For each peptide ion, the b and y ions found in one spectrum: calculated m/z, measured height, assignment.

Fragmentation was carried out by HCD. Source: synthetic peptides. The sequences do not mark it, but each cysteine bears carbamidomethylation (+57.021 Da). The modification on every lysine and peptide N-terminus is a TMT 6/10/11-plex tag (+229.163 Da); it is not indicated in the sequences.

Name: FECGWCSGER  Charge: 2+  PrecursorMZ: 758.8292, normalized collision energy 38
175.119 100 y1
304.162 7 y2
361.183 14 y3
377.239 40 b1
448.215 21 y4
506.281 44 b2
608.246 14 y5
666.312 23 b3
723.333 54 b4
794.325 6 y6
851.346 18 y7
909.413 32 b5
1011.377 31 y8
1069.443 14 b6
1140.420 21 y9
1156.475 5 b7
1213.497 5 b8
1342.539 12 b9

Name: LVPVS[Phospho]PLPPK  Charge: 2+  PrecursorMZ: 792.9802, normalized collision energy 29
343.254 25 b1
376.276 22 y1
442.323 100 b2
473.328 9 y2
570.381 92 y3
572.322 8 y8^2+
621.857 5 y9^2+
638.444 7 b4
780.518 37 y5
1015.579 15 b7
1143.638 14 y8
1242.706 2 y9

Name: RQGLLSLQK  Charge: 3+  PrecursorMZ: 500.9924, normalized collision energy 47
193.639 10 b1^2+
257.669 6 b2^2+
286.179 36 b3^2+
342.721 24 b4^2+
376.276 100 y1
386.271 30 b1
399.263 14 b5^2+
442.779 24 b6^2+
499.321 6 b7^2+
504.334 72 y2
514.330 2 b2
563.351 3 b8^2+
571.351 18 b3
617.418 18 y3
684.435 23 b4
704.450 28 y4
797.519 9 b5
817.534 3 y5
884.552 10 b6
997.636 4 b7
1125.694 3 b8

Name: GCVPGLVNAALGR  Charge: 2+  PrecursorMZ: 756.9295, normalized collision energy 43
175.119 35 y1
232.140 11 y2
287.192 28 b1
345.224 7 y3
416.262 9 y4
447.222 100 b2
487.299 12 y5
546.291 49 b3
601.342 7 y6
700.365 40 b5
813.449 38 b6
870.516 6 y9
912.517 10 b7
967.568 48 y10
1026.560 5 b8
1066.637 4 y11
1097.598 3 b9
1226.667 3 y12

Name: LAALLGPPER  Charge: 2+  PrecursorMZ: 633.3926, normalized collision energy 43
175.119 100 y1
304.162 3 y2
343.254 66 b1
401.214 5 y3
414.291 67 b2
485.328 100 b3
498.267 21 y4
555.289 20 y5
598.413 67 b4
668.373 8 y6
711.497 13 b5
768.518 21 b6
781.457 4 y7
852.494 5 y8
923.531 8 y9

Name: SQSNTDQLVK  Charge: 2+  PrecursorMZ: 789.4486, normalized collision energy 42
317.202 42 b1
376.276 100 y1
445.261 38 b2
475.344 42 y2
532.293 20 b3
588.428 20 y3
646.336 24 b4
716.487 28 y4
747.383 10 b5
831.514 8 y5
862.410 71 b6
932.561 5 y6
990.469 40 b7
1046.604 3 y7
1103.553 19 b8
1133.636 4 y8
1202.621 7 b9
1261.695 2 y9

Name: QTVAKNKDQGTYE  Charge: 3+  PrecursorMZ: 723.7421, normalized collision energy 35
148.060 18 y1
311.124 41 y2
358.229 71 b1
459.276 24 b2
493.824 29 b5^2+
550.845 29 b6^2+
558.345 35 b3
597.251 24 y5
786.987 100 b8^2+
806.441 41 y10^2+
855.975 24 y11^2+
879.527 29 b10^2+
906.499 94 y12^2+
1183.579 24 y8

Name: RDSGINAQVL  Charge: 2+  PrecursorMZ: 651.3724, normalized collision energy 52
132.102 26 y1
231.170 12 y2
379.722 21 b5^2+
386.271 27 b1
436.743 100 b6^2+
472.262 11 b7^2+
501.298 15 b2
536.291 2 b8^2+
544.309 5 y5
588.330 12 b3
645.352 41 b4
714.414 16 y7
758.436 19 b5
872.479 40 b6
943.516 7 b7